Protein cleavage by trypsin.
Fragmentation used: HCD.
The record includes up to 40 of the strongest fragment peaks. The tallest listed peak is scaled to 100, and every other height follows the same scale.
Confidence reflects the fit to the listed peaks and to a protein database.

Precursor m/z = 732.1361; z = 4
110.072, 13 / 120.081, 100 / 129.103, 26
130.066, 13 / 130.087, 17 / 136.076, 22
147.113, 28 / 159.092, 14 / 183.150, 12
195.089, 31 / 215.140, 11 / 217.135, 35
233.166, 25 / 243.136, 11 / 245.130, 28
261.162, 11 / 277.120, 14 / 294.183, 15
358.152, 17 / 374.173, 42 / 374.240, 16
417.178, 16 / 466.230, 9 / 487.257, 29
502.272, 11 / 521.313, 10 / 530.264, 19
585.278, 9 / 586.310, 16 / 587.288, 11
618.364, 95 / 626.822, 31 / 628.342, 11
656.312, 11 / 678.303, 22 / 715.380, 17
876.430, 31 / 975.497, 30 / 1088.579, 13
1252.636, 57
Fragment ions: 147.11 y1 +K, 466.23 y4 +FGD, 1252.64 y11, 626.82 y11^2, 876.43 b7, 975.50 b8 +V, 1088.58 b9 +L, 129.10 y1-H2O, 130.09 y1-NH3, 374.17 int PFE, 417.18 int PDFG, 487.26 int LPFE, 110.07 immonium H, 120.08 immonium F, 159.09 immonium W
Candidates:
1. FGLKDEWVLPFEIVPIINHPDFGDK: very likely
Chemical formula: C141H205N31O37
Matched intensity: 48%
Bond coverage: 6 of 24
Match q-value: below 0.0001